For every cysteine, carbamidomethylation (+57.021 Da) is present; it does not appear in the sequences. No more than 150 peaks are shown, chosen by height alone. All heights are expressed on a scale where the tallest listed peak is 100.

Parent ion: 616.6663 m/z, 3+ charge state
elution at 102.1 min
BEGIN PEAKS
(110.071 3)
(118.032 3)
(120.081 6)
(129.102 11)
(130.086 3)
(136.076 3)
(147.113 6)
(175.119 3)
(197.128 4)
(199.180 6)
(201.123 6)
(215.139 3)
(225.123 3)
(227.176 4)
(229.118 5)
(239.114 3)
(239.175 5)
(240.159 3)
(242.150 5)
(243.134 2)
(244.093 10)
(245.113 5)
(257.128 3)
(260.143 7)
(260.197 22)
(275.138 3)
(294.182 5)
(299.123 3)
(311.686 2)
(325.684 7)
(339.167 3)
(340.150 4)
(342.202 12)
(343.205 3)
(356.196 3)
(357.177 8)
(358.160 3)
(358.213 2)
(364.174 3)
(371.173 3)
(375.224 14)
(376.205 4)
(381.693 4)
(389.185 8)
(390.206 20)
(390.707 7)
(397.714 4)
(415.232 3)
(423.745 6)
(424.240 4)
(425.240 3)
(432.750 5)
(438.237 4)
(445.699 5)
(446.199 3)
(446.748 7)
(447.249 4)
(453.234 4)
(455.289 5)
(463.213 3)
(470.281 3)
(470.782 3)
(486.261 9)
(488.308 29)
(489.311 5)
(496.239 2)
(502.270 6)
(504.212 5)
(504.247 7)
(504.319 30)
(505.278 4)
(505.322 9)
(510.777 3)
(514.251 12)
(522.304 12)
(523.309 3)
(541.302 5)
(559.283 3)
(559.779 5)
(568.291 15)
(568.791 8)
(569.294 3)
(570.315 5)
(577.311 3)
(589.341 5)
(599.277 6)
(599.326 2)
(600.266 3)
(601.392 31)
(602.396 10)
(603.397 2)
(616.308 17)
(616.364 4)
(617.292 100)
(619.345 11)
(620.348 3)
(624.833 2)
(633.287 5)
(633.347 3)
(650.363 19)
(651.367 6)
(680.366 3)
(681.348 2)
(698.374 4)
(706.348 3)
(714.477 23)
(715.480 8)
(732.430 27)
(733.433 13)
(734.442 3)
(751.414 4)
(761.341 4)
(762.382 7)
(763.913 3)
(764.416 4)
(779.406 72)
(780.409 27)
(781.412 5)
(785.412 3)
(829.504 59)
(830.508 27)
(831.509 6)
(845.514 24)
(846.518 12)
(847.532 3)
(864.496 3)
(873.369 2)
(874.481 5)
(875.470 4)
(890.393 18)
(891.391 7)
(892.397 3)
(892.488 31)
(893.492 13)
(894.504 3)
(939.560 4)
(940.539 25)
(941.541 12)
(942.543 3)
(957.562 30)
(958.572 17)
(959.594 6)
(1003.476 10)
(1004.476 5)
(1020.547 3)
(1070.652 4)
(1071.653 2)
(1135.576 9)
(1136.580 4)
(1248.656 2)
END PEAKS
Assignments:
147.113  y1 +K
294.182  y2 +F
504.319  y4 +PL
619.345  y5 +D
732.430  y6 +I
845.514  y7 +I
633.287  b5
890.393  b7 +QE
445.699  b7^2+
1003.476  b8 +L
129.102  y1-H2O
130.086  y1-NH3
569.294  b5-CH4SO
873.369  b7-NH3
120.081  immonium F
446.199  b7^2+ isotope
505.322  y4 isotope
620.348  y5 isotope
733.433  y6 isotope
734.442  y6 2nd isotope
846.518  y7 isotope
891.391  b7 isotope
892.397  b7 2nd isotope
1004.476  b8 isotope
Putative IDs:
  M[Oxidation]KELDQELIIDPLFK, high
Mods: oxidation on M1; Formula: C84H138N18O26S; Explained intensity: 17%; Backbone bonds with an ion: 8 of 14; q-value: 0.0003; Protein: Condensin complex subunit 2 (BRN1, P38170); Position in protein: 175-189; Observed mass: 1846.977 Da; Residues whose order the peaks leave open: M1-D5, Q6-E7, P12-L13

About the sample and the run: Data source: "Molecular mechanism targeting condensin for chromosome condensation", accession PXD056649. Species sampled: Saccharomyces cerevisiae. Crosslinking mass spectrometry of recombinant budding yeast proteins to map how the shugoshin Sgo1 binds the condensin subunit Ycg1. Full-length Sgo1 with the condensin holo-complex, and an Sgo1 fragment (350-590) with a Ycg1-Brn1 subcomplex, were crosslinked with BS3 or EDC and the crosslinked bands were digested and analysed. Conditions of this sample: material: recombinant full-length Sgo1 with condensin holo-complex; treatment: BS3 crosslinking; extract: gel band, GluC then trypsin digest. Enzyme used for proteolysis: trypsin. Mass spectrometer: Orbitrap Fusion Lumos.